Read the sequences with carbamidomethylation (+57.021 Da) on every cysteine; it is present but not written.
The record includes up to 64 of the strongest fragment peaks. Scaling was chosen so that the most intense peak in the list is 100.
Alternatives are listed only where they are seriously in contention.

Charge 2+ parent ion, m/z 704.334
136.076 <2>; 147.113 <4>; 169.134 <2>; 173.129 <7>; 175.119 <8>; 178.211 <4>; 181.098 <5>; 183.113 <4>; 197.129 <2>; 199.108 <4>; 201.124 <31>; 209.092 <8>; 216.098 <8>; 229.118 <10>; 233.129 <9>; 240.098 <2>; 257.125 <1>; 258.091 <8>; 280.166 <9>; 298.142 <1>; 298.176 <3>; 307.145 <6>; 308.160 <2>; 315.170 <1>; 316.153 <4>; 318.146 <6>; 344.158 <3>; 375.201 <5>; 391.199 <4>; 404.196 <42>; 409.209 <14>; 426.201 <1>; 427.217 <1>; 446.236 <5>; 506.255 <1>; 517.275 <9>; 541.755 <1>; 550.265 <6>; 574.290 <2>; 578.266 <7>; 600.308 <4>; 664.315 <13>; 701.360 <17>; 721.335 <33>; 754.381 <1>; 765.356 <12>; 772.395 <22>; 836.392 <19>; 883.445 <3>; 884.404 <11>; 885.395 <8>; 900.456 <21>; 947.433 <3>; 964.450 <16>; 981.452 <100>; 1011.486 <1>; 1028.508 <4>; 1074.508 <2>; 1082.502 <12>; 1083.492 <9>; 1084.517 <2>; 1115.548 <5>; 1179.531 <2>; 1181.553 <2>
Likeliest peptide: EPVTPYGPYPCK
Assignment confidence: very high, 99%
Modifications: only the fixed ones | Molecular formula: C65H94N14O19S | Share of listed intensity explained: 57% | Backbone bonds with an ion: 9 of 11 | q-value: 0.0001 | Protein match: Lethal(2) giant larvae protein isoform X1 (LOC113492109, A0A7E5VAA9) | Organism: Trichoplusia ni | Measured neutral mass: 1406.653 Da | Residues whose order the peaks leave open: E1-P2, P8-Y9
Ion assignments: 981.452 y8, 404.196 y3, 721.335 y6, 201.124 internal-VT, 409.209 b4-H2O, 664.315 y5, 1082.502 y9, 884.404 y7, 209.092 b2-H2O, 258.091 internal-PC, 578.266 internal-PYGPY, 173.129 internal-VT-CO, 318.146 internal-PYG, 307.145 y2, 199.108 a2, 183.113 internal-VT-H2O, 147.113 y1, 298.176 a3, 169.134 internal-PV-CO, 1181.553 y10, 197.129 internal-PV, 308.160 b3-H2O, 136.076 immonium Y, 541.755 y9++, 427.217 b4, 506.255 b5-H2O

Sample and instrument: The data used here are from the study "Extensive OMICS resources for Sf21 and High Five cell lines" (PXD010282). Species listed for the study: Spodoptera frugiperda and Trichoplusia ni. Sample conditions: strain: High Five; material: cells; extract: tryptic peptides, high pH reversed-phase prefractionated; method: MaxQuant Andromeda peak list, HCD FTMS. enzyme=trypsin. Note that fragments of known charge are reported as if singly charged.